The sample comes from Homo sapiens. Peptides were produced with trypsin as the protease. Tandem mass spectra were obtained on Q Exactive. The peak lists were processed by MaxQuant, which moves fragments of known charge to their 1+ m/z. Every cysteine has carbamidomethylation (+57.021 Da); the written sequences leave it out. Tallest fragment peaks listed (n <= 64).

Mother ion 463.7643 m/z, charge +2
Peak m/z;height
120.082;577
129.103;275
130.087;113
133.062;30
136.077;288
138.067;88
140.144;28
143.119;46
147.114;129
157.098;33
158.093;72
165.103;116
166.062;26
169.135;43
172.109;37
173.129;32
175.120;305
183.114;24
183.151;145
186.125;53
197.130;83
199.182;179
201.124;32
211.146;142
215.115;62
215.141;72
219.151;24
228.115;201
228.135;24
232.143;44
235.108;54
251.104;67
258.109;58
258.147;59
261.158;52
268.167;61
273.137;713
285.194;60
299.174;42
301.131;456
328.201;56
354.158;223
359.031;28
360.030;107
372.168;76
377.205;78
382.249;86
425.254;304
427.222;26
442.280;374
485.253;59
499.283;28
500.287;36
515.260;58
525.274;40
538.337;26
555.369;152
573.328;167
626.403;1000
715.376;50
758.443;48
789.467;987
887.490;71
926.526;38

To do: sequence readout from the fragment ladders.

The 2+ precursor at m/z 463.7643 corresponds to a neutral mass of 925.514 Da.

In the y series, reading runs from the C-terminus and begins at water plus a proton (19.018):
y1 175.120: +156.102 = R
y2 232.143: +57.023 = G
y4 442.280: +210.137 = a mass that would fit L/I + P
y5 555.369: +113.089 = L/I
y6 626.403: +71.034 = A
y7 789.467: +163.064 = Y
How far from the last y ion to MH+? 137.05 = H

Take a proton (1.007) as the start and read the b series from the N-terminus:
b2 301.131: +300.124 = a mass that would fit H + Y, or N + W
b3 372.168: +71.037 = A
b4 485.253: +113.085 = L/I

That gives HYAL<210.137>GR; these steps do not settle the rest. L is written for L/I.

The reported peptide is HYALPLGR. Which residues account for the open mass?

PL weighs 210.137, for the gap of 210.137.
The whole peptide comes to 925.513 Da, against 925.514 measured.

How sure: high, 99%
Ions assigned:
| m/z | ion |
|---|---|
| 175.120 | y1 |
| 232.143 | y2 |
| 442.280 | y4 |
| 555.369 | y5 |
| 626.403 | y6 |
| 789.467 | y7 |
| 301.131 | b2 |
| 372.168 | b3 |
| 485.253 | b4 |
| 158.093 | y1-NH3 |
| 215.115 | y2-NH3 |
| 328.201 | y3-NH3 |
| 425.254 | y4-NH3 |
| 538.337 | y5-NH3 |
| 354.158 | b3-H2O |
| 273.137 | a2 |
| 926.526 | parent |
| 183.151 | LP-CO internal |
| 211.146 | LP internal |
| 235.108 | YA internal |
| 268.167 | PLG internal |
| 136.077 | Imm-Y |